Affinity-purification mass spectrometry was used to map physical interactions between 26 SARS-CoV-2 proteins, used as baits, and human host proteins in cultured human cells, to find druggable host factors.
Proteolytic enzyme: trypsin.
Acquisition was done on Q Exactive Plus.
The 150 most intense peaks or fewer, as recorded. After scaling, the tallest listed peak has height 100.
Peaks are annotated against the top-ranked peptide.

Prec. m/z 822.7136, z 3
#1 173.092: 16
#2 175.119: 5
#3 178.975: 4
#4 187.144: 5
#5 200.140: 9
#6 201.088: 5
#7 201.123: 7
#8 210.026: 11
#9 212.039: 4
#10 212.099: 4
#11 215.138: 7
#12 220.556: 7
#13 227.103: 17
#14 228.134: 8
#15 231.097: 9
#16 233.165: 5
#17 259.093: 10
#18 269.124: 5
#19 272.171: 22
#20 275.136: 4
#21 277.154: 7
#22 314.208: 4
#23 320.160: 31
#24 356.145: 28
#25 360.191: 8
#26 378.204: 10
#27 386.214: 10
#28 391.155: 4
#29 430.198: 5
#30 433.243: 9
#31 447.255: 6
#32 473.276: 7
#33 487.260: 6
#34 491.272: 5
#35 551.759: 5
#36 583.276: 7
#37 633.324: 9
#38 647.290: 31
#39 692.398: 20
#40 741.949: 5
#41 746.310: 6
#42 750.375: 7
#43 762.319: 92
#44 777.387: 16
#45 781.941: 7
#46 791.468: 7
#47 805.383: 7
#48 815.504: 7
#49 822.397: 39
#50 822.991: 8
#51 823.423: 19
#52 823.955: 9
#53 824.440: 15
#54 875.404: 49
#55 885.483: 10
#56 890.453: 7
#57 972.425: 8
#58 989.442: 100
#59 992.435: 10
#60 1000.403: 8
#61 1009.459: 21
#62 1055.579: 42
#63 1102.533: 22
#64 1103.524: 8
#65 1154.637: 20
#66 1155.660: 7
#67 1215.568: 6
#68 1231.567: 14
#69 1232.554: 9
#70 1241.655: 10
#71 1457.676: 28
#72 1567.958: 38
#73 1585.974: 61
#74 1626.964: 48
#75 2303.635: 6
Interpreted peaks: 175.119: y_1, 272.171: y_2, 386.214: y_3, 487.260: y_4, 647.290: y_5, 762.319: y_6, 875.404: y_7, 989.442: y_8, 1102.533: y_9, 551.759: y_9 2+, 1231.567: y_10, 1457.676: y_12, 173.092: b_2, 320.160: b_3, 433.243: b_4, 633.324: b_6, 1009.459: b_9, 972.425: y_8-NH3, 992.435: b_9-NH3, 200.140: internal IN-CO, 201.088: internal AE, 227.103: internal PE, 228.134: internal IN, 231.097: internal EE-CO, 259.093: internal EE, 356.145: internal PEE
Suggested sequence: TAFLAEDFNPEEINLDC[+57.0215]TNPR [99%]
PTMs: carbamidomethylation on C17 | Matched intensity: 50% | Bonds covered: 15 of 20 | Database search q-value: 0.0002 | Residues whose order the peaks leave open: T1-A2, A5-E6, D7-N9, P10-E11